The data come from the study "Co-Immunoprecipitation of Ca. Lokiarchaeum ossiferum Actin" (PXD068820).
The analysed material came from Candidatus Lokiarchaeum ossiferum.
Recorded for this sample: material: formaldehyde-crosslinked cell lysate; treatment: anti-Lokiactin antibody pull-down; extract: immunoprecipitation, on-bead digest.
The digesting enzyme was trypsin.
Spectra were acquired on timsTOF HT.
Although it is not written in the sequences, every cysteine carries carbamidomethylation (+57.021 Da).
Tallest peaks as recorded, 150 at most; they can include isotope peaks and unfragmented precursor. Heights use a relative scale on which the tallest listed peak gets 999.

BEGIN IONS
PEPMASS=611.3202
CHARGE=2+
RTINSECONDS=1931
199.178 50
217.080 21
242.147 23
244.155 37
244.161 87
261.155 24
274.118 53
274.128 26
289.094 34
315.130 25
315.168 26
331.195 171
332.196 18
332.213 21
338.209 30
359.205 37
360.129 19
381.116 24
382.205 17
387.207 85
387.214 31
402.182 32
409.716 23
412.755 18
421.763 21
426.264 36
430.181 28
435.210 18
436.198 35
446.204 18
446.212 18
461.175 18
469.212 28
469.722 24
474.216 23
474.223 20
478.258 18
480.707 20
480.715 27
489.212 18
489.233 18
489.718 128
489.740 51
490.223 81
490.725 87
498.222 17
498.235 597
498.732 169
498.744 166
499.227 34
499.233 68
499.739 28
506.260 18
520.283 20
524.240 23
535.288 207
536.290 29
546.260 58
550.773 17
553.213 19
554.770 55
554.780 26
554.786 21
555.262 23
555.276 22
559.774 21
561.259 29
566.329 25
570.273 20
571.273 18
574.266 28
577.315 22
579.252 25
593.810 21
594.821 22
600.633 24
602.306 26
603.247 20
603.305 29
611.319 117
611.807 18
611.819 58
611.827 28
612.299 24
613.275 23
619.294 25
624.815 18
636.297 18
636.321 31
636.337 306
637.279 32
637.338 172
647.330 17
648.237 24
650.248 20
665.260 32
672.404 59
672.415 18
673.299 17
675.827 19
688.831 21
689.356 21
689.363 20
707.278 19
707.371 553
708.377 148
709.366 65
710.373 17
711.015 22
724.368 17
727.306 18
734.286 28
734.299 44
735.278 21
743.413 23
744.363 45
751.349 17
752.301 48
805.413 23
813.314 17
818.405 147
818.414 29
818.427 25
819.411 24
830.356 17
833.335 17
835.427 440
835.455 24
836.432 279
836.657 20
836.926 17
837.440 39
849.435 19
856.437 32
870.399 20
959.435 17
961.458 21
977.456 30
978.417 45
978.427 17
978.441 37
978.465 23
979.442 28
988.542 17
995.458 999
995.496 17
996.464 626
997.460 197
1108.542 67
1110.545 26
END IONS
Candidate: LICQATGFSPK
Assignment confidence: secure, 99%
Molecular formula: C54H88N14O16S
Theoretical neutral mass: 1220.6223 Da
Mass error: +2.9 ppm
Backbone bonds with an ion: 9 of 10
Observed mass: 1220.626 Da
Order not fixed by the main ion series: P10-K11
Fragment assignments: 199.178: a2, 244.161: y2, 289.094: int CQ, 331.195: y3, 332.196: y3 iso1, 359.205: a3, 387.207: b3, 402.182: int ICQ, 478.258: y4, 489.233: y9-H2O++, 489.718: y9-NH3++, 490.223: y9-NH3++ iso1, 490.725: y9-NH3++ iso2, 498.235: y9++, 498.732: y9++ iso1, 499.233: y9++ iso2, 499.739: y9++ iso3, 535.288: y5, 536.290: y5 iso1, 546.260: y10-NH3++, 554.780: y10++, 555.276: y10++ iso1, 602.306: parent-H2O++, 611.319: parent++, 611.819: parent++ iso1, 636.337: y6, 637.338: y6 iso1, 689.363: y7-H2O, 707.371: y7, 708.377: y7 iso1, 744.363: b7, 818.405: y8-NH3, 819.411: y8-NH3 iso1, 835.427: y8, 836.432: y8 iso1, 837.440: y8 iso2, 961.458: b9-NH3, 977.456: y9-H2O, 978.441: y9-NH3, 979.442: y9-NH3 iso1, 995.458: y9, 996.464: y9 iso1, 997.460: y9 iso2, 1108.542: y10